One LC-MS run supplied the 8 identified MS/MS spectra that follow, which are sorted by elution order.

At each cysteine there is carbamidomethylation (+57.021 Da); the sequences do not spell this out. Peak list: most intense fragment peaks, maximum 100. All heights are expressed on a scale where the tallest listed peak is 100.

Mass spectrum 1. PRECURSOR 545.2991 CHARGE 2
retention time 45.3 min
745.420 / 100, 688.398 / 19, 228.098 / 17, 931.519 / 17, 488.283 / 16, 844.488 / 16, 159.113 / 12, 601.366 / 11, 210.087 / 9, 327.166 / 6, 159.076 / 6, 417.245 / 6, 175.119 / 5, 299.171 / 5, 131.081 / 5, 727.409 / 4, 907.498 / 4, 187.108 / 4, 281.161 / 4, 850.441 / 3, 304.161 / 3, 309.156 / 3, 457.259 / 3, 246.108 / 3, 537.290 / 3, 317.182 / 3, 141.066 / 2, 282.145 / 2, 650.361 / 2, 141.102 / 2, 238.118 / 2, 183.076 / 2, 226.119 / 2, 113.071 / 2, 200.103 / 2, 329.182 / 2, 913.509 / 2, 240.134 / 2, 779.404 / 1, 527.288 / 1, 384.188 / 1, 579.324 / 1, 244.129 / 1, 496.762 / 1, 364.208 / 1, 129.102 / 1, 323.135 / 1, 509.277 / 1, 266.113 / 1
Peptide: GTSVGSLAIER, firm
Peak labels:
ion	m/z
y1 +R	175.119
y2 +E	304.161
y3 +I	417.245
y4 +A	488.283
y5 +L	601.366
y6 +S	688.398
y7 +G	745.420
y8 +V	844.488
y9 +S	931.519
b2 +GT	159.076
b3 +S	246.108
y7-H2O	727.409
y7-H2O^2	364.208
y9-H2O	913.509
y9-H2O^2	457.259
b2-H2O	141.066
b3-H2O	228.098
b4-H2O	327.166
b5-H2O	384.188
a2	131.081
internal-SV-CO	159.113
internal-SV	187.108
internal-SVG-H2O	226.119
internal-SVG	244.129
internal-GSLA	329.182

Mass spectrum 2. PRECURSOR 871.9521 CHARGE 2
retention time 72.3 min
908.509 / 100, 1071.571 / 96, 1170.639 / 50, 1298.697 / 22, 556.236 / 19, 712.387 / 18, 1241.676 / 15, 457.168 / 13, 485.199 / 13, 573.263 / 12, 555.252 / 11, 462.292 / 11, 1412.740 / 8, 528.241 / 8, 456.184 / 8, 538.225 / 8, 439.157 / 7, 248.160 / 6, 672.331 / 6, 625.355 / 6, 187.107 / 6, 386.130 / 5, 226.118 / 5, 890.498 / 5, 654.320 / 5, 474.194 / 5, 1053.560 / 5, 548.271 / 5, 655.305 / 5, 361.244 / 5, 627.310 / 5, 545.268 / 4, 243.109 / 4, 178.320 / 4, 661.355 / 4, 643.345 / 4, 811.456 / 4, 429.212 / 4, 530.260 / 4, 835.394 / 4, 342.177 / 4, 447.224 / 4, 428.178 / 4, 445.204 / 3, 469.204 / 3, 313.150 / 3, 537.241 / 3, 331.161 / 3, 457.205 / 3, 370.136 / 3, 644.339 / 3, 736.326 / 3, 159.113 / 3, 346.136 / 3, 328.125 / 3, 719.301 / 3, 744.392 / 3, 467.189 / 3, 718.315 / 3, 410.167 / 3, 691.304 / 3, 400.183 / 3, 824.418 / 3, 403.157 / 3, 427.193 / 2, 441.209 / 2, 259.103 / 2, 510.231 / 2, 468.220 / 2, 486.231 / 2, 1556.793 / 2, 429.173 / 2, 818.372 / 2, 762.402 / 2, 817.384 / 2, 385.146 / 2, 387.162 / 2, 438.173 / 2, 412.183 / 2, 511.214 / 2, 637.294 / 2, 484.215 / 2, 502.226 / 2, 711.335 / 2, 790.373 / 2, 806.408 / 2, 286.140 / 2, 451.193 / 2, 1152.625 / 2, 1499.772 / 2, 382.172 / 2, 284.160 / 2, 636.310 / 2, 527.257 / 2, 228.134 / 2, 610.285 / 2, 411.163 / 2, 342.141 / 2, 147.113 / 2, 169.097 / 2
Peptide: VSGSNGAVYPVSYTLTK, firm
Peak labels:
ion	m/z
y1 +K	147.113
y2 +T	248.160
y3 +L	361.244
y4 +T	462.292
y5 +Y	625.355
y6 +S	712.387
y7 +V	811.456
y8 +P	908.509
y9 +Y	1071.571
y10 +V	1170.639
y11 +A	1241.676
y12 +G	1298.697
y13 +N	1412.740
y14 +S	1499.772
y15 +G	1556.793
b2 +VS	187.107
b4 +GS	331.161
b5 +N	445.204
b6 +G	502.226
b7 +A	573.263
b8 +V	672.331
b9 +Y	835.394
y8-H2O	890.498
y9-H2O	1053.560
y10-H2O	1152.625
b2-H2O	169.097
b3-H2O	226.118
b4-H2O	313.150
b5-H2O	427.193
b5-NH3	428.178
b6-H2O	484.215
b6-NH3	485.199
b7-H2O	555.252
b7-NH3	556.236
b8-H2O	654.320
b8-NH3	655.305
b9-H2O	817.384
b9-NH3	818.372
a2	159.113
a7	545.268
a8	644.339
internal-GAV	228.134
internal-NGA	243.109
internal-GSN	259.103
internal-PVS	284.160
internal-NGAV	342.177
internal-SGSN	346.136
internal-YPVS	447.224
internal-PVSYT	548.271
internal-PVSYTL	661.355

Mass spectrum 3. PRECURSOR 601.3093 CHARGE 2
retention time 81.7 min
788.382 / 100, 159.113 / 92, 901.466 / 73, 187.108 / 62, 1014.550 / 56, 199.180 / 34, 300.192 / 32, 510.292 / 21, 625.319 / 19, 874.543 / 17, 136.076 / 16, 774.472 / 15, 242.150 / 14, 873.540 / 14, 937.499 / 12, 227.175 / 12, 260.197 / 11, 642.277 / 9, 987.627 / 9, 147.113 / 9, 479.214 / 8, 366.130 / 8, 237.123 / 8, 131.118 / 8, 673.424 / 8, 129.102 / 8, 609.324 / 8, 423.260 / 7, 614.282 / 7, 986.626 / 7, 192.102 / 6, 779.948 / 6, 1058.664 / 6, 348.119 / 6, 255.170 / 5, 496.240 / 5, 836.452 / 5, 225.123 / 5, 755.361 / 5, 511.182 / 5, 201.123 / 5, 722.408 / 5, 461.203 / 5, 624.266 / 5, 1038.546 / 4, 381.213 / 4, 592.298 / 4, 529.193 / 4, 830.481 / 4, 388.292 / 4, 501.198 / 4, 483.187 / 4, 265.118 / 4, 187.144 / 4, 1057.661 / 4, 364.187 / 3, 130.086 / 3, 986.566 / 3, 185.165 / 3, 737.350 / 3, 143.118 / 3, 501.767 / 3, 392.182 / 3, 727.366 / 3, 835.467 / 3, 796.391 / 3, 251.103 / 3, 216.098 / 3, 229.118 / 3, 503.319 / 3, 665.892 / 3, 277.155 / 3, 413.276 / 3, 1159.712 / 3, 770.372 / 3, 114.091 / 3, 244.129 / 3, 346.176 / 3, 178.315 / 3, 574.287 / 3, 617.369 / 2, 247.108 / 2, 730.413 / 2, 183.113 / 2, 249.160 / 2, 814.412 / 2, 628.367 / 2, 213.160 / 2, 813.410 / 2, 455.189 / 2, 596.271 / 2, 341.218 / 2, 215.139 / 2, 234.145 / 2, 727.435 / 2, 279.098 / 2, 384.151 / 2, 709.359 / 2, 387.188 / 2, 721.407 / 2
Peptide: YTTNILDFSK, good
Peak labels:
ion	m/z
y1 +K	147.113
y2 +S	234.145
y3 +F	381.213
y4 +D	496.240
y5 +L	609.324
y6 +I	722.408
y7 +N	836.452
y8 +T	937.499
y9 +T	1038.546
b2 +YT	265.118
y1-H2O	129.102
y1-NH3	130.086
y3-NH3	364.187
y4-NH3	479.214
b2-H2O	247.108
a2	237.123
parent-H2O^2	592.298
Imm-Y	136.076
Probable co-eluting peptide: IQVEGNTAIVTGIDKLK [z=3] - b2 242.150, y2 260.197, b3 341.218, y3 388.292, y4 503.319, y6 673.424, y7 774.472, b8 813.410, y8 873.540, y9 986.626, y10 1057.661

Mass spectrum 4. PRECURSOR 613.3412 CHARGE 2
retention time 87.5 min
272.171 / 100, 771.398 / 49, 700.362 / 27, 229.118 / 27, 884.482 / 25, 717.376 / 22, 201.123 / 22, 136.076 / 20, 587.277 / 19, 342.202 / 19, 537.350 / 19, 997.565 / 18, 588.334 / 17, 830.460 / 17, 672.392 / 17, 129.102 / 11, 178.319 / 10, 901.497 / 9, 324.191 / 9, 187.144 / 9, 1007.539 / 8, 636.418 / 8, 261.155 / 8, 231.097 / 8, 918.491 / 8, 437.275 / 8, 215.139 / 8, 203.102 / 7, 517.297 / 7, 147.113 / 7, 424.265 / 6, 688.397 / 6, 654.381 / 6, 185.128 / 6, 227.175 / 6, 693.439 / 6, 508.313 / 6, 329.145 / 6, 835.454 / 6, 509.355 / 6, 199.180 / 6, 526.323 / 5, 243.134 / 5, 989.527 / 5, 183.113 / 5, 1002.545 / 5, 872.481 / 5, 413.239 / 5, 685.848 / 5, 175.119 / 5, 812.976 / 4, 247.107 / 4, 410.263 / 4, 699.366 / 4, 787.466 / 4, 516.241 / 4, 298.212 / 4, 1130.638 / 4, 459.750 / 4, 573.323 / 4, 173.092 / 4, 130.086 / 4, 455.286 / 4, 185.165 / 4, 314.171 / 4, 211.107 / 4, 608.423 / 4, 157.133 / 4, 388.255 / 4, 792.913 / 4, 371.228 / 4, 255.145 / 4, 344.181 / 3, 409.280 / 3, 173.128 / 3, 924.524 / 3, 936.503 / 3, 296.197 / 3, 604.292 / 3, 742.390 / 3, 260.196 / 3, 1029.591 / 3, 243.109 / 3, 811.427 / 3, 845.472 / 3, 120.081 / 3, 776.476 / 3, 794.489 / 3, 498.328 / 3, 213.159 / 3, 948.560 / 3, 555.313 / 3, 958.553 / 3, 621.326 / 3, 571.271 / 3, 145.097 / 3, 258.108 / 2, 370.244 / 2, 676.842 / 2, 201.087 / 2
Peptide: EVLLALAEDPR, firm
Peak labels:
ion	m/z
y1 +R	175.119
y2 +P	272.171
y4 +ED	516.241
y5 +A	587.277
y6 +L	700.362
y7 +A	771.398
y8 +L	884.482
y9 +L	997.565
b2 +EV	229.118
b3 +L	342.202
b4 +L	455.286
b5 +A	526.323
y2-NH3	255.145
b2-H2O	211.107
b3-H2O	324.191
b4-H2O	437.275
b5-H2O	508.313
b9-H2O	936.503
a2	201.123
a5	498.328
internal-LA-CO	157.133
internal-AE-CO	173.092
internal-LA	185.128
internal-VL-CO	185.165
internal-LL-CO	199.180
internal-AE	201.087
internal-VL	213.159
internal-LL	227.175
internal-LLA	298.212
internal-LAE	314.171
Probable co-eluting peptide: GRPILVGTATIETSEHVSNLLNK [z=4] - y1 147.113, y2 261.155, b4 424.265, b5 537.350, b6 636.418, y6 688.397, b7 693.439, y7 787.466, b8 794.489, y8 924.524

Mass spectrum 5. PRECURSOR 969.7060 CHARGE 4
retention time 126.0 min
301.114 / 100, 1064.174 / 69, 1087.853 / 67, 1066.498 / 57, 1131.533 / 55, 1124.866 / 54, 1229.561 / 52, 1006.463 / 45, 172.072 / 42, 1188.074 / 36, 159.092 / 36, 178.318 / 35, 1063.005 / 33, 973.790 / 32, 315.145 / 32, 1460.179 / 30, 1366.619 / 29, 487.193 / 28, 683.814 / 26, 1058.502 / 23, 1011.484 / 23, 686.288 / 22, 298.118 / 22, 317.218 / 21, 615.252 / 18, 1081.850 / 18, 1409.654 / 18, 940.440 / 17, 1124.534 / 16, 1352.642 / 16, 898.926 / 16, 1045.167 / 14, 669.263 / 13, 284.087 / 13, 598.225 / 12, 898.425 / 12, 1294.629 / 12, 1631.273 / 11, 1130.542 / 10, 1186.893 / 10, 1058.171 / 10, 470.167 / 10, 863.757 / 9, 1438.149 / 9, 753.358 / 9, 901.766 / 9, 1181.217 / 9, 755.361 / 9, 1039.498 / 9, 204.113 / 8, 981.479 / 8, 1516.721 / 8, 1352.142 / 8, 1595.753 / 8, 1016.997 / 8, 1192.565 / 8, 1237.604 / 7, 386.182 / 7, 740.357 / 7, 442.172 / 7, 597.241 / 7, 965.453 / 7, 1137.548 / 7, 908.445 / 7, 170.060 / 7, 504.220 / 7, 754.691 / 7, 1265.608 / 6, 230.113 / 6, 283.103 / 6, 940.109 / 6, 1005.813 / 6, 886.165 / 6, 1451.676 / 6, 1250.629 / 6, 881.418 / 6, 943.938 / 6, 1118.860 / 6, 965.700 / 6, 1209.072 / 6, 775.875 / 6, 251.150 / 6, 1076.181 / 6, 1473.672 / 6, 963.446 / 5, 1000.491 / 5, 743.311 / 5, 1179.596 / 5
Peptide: NGEWQAGTLTDDNVLHISEGSTALHYGQQCFEGLK, firm
Peak labels:
ion	m/z
y3 +GLK	317.218
y6 +CFE	753.358
y7 +Q	881.418
y9 +GQ	1066.498
y10 +Y	1229.561
y11 +H	1366.619
y11^2	683.814
y12^2 +L	740.357
y13^2 +A	775.875
y16^2 +GST	898.425
y18^2 +SE	1006.463
y19^2 +I	1063.005
y20^2 +H	1131.533
y20^3	754.691
y21^2 +L	1188.074
y22^2 +V	1237.604
y23^2 +N	1294.629
y24^2 +D	1352.142
y24^3	901.766
y25^2 +D	1409.654
y25^3	940.109
y26^2 +T	1460.179
y26^3	973.790
y27^2 +L	1516.721
y27^3	1011.484
y28^3 +T	1045.167
y29^2 +G	1595.753
y29^3	1064.174
y30^2 +A	1631.273
y30^3	1087.853
y31^3 +Q	1130.542
y32^3 +W	1192.565
b2 +NG	172.072
b3 +E	301.114
b4 +W	487.193
b5 +Q	615.252
b6 +A	686.288
b7 +G	743.311
y26-NH3^2	1451.676
b3-H2O	283.103
b3-NH3	284.087
b4-NH3	470.167
b5-H2O	597.241
b5-NH3	598.225
b6-NH3	669.263
parent-NH3^4	965.453
internal-AGT	230.113
internal-LH	251.150
internal-WQ	315.145
internal-WQA	386.182
Imm-W	159.092
y16^2 isotope	898.926
y25^3 isotope	940.440
parent-NH3^4 isotope	965.700
y24^2 isotope	1352.642

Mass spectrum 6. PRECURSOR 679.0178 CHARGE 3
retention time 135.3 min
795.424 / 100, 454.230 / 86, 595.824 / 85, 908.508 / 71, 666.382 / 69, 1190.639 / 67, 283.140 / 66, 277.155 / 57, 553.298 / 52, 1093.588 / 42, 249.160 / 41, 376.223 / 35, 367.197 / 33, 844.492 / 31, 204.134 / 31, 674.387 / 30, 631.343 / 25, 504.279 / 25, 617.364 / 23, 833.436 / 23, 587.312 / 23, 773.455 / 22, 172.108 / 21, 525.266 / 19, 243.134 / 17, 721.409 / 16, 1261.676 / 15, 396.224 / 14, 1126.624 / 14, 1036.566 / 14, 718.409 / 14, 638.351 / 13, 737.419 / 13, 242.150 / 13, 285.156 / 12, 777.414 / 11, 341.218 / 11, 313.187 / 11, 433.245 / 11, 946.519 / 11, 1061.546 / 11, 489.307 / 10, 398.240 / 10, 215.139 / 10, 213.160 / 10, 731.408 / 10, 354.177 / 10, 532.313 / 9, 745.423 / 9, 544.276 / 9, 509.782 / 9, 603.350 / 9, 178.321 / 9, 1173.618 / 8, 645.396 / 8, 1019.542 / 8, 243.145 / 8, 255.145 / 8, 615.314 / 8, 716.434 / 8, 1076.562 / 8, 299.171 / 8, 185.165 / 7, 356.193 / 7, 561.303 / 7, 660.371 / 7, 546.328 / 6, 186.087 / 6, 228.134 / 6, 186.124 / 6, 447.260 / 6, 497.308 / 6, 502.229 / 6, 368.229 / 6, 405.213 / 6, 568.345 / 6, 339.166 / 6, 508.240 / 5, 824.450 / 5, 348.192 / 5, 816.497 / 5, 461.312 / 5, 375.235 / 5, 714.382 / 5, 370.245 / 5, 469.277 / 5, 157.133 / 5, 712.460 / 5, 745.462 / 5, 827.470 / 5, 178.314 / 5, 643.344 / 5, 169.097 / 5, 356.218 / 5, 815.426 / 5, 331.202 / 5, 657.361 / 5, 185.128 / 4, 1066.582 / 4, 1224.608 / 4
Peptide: ALQVGDLNYDLDTLEVTR, good
Peak labels:
ion	m/z
y3 +VTR	375.235
y4 +E	504.279
y5 +L	617.364
y6 +T	718.409
y7 +D	833.436
y8 +L	946.519
y9 +D	1061.546
y10 +Y	1224.608
b2 +AL	185.128
b3 +Q	313.187
b5 +VG	469.277
y7-H2O	815.426
a2	157.133
Probable co-eluting peptide: YLVLQGVAPGQLELVSYGK [z=3] - y2 204.134, b2 277.155, y3 367.197, b3 376.223, y4 454.230, b4 489.307, y5 553.298, y6 666.382, b6 674.387, b7 773.455, y7 795.424, b8 844.492, y8 908.508, y9 1036.566, y10 1093.588, b11 1126.624, y11 1190.639, y12 1261.676

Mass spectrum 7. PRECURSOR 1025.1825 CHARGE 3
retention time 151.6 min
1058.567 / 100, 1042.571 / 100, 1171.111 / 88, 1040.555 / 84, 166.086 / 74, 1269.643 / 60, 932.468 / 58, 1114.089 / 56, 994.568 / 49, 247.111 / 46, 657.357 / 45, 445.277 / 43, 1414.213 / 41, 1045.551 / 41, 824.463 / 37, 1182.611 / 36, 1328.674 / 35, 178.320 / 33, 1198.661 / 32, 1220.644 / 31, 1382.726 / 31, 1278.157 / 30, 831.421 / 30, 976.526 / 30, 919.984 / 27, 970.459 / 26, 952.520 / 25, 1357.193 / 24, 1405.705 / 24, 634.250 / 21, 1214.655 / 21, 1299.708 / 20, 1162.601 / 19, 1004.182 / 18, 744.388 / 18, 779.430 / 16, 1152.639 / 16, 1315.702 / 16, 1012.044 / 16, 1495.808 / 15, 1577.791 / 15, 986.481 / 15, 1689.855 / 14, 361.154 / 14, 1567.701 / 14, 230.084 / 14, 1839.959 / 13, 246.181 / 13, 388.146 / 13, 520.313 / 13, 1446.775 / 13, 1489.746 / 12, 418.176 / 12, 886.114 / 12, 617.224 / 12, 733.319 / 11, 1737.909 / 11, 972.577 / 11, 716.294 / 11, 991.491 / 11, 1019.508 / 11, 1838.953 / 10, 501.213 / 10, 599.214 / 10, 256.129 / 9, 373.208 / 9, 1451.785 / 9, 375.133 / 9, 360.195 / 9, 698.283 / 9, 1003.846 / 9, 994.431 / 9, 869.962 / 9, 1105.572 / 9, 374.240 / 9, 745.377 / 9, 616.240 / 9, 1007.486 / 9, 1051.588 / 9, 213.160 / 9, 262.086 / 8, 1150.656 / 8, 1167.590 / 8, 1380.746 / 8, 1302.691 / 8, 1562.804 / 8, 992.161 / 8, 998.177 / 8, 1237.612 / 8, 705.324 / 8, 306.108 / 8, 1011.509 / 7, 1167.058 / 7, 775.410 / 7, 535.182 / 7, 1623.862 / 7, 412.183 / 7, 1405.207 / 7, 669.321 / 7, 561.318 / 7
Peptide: VM[+15.9949]NGTDVNFGALTNQLLSHLTSSPDAQVK, firm
Peak labels:
ion	m/z
y2 +VK	246.181
y3 +Q	374.240
y4 +A	445.277
y6 +PD	657.357
y7 +S	744.388
y8 +S	831.421
y9 +T	932.468
y10 +L	1045.551
y11 +H	1182.611
y12 +S	1269.643
y13 +L	1382.726
y14 +L	1495.808
y15 +Q	1623.862
y16 +N	1737.909
y17 +T	1838.953
y17^2	919.984
y18^2 +L	976.526
y19^2 +A	1012.044
y20^2 +G	1040.555
y21^2 +F	1114.089
y22^2 +N	1171.111
y23^2 +V	1220.644
y24^2 +D	1278.157
y25^2 +T	1328.674
y26^2 +G	1357.193
y27^2 +N	1414.213
y28^3 +M[+15.9949]	992.161
b2 +VM[+15.9949]	247.111
b3 +N	361.154
b4 +G	418.176
b6 +TD	634.250
b7 +V	733.319
b9 +NF	994.431
y21-NH3^2	1105.572
y22-NH3^2	1162.601
y27-H2O^2	1405.207
y27-NH3^2	1405.705
b5-H2O	501.213
b6-H2O	616.240
b6-NH3	617.224
b7-CH4SO	669.321
b7-NH3	716.294
a7	705.324
parent-CH4SO^3	1003.846
parent-NH3^3	1019.508
internal-M[+15.9949]N	262.086
internal-NGTD	388.146
internal-PDAQ	412.183
parent-CH4SO^3 isotope	1004.182
y17 isotope	1839.959

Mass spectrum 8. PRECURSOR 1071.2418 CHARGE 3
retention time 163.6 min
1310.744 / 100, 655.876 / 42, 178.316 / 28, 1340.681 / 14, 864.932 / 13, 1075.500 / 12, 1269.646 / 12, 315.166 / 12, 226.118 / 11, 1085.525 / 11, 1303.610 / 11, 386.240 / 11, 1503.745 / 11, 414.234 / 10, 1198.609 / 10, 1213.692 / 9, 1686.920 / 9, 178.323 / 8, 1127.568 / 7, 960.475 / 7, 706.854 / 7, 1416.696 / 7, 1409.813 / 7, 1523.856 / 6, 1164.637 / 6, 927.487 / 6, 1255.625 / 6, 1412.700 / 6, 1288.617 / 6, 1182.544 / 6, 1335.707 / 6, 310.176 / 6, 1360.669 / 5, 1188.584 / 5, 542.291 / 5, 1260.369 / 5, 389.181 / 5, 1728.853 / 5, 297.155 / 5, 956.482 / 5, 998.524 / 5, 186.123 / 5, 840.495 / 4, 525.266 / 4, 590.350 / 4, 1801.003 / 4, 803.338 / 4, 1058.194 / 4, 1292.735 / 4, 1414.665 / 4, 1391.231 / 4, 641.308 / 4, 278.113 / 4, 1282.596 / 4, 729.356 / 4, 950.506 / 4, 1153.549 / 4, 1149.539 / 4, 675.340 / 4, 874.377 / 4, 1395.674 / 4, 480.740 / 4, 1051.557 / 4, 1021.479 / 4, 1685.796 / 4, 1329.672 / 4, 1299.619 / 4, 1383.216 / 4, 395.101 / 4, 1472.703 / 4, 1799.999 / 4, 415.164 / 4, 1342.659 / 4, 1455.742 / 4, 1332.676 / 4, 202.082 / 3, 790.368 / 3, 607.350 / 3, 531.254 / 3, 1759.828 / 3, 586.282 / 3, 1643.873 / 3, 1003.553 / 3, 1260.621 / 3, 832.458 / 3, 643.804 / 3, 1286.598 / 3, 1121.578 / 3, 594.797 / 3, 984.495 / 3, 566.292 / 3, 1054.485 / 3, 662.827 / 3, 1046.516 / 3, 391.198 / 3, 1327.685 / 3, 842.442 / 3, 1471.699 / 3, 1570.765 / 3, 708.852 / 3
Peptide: LSNVQGDNELTQLLYNVPPLYHLSAATLK, good
Peak labels:
ion	m/z
y6	590.350
y8 +HL	840.495
y9 +Y	1003.553
y11 +PL	1213.692
y11^2	607.350
y12 +P	1310.744
y12^2	655.876
y13 +V	1409.813
y14 +N	1523.856
y15 +Y	1686.920
y16 +L	1799.999
y24^2	1335.707
b3 +LSN	315.166
b4 +V	414.234
b5 +Q	542.291
b12	1299.619
b13 +L	1412.700
y12-H2O	1292.735
y25-NH3^2	1391.231
b3-H2O	297.155
b5-NH3	525.266
b11-H2O	1153.549
b12-NH3	1282.596
b13-NH3	1395.674
a4	386.240
internal-LYN	391.198
y16 isotope	1801.003

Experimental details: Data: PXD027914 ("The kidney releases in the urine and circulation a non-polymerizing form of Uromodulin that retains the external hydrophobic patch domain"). The sample: organism: Homo sapiens; method: Orbitrap Fusion Lumos, trypsin digest, EThcD. Proteins were digested with trypsin. Fragmentation type: HCD.